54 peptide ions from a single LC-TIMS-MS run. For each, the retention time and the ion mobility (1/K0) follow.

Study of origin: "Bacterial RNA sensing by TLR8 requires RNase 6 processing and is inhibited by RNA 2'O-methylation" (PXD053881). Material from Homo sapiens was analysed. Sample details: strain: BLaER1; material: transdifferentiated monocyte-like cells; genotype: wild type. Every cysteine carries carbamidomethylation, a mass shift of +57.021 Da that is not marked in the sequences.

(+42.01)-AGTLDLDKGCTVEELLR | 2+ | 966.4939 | 82.0 min | 1.151
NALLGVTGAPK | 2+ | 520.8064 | 36.6 min | 0.863
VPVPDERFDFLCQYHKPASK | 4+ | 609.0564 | 58.3 min | 0.819
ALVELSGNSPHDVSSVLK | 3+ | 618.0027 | 59.2 min | 0.927
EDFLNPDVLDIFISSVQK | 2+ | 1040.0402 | 95.2 min | 1.226
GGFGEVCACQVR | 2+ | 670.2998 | 32.6 min | 0.955
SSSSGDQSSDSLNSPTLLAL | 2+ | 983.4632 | 82.7 min | 1.136
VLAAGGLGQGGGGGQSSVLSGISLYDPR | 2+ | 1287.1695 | 79.7 min | 1.322
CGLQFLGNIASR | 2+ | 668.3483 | 88.3 min | 0.994
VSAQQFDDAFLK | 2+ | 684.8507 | 64.6 min | 0.977
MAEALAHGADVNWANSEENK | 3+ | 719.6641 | 45.0 min | 0.872
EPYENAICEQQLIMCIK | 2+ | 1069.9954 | 75.9 min | 1.193
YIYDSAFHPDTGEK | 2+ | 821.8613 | 41.5 min | 1.068
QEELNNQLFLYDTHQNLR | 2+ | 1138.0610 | 62.9 min | 1.269
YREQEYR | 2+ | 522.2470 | 4.6 min | 0.839
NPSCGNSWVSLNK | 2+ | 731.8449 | 38.3 min | 0.992
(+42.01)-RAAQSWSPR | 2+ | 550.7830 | 16.9 min | 0.872
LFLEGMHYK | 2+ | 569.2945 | 45.7 min | 0.927
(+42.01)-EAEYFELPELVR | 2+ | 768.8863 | 87.3 min | 1.005
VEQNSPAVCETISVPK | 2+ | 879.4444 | 44.7 min | 1.071
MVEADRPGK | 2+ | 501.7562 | 6.5 min | 0.813
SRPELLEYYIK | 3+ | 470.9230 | 57.9 min | 0.772
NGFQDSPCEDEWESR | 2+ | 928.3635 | 43.0 min | 1.094
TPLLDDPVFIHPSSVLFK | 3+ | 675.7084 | 84.8 min | 0.945
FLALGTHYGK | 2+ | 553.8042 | 34.3 min | 0.917
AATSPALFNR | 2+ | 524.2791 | 30.5 min | 0.838
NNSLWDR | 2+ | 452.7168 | 23.9 min | 0.781
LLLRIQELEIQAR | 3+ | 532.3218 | 73.7 min | 0.849
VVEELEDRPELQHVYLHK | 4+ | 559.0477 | 45.5 min | 0.844
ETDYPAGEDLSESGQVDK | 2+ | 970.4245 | 35.9 min | 1.101
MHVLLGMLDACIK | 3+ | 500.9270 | 74.5 min | 0.810
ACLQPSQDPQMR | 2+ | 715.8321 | 21.0 min | 0.977
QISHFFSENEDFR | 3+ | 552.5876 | 49.1 min | 0.837
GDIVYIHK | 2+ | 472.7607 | 17.4 min | 0.826
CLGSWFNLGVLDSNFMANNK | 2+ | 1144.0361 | 91.6 min | 1.242
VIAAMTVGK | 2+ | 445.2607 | 25.4 min | 0.796
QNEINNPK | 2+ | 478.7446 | 6.1 min | 0.820
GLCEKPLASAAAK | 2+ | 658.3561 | 15.7 min | 0.992
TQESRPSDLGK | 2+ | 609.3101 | 6.6 min | 0.943
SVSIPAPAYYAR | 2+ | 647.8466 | 52.3 min | 0.934
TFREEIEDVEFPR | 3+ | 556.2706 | 62.2 min | 0.832
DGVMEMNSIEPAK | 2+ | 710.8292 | 49.5 min | 0.993
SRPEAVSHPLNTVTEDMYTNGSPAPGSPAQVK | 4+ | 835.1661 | 51.7 min | 0.910
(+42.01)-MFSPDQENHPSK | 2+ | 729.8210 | 32.0 min | 0.976
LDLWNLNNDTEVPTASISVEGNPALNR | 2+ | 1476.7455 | 85.9 min | 1.396
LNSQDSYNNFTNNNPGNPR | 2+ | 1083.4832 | 33.6 min | 1.173
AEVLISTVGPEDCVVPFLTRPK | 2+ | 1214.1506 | 82.0 min | 1.316
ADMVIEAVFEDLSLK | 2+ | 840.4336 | 93.6 min | 1.078
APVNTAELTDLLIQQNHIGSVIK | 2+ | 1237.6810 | 84.4 min | 1.401
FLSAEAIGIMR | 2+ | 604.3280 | 69.3 min | 0.901
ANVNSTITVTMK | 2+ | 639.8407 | 35.2 min | 0.923
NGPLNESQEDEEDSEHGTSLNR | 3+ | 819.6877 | 24.0 min | 0.964
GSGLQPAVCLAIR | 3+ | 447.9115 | 59.1 min | 0.727
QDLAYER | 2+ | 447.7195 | 12.5 min | 0.807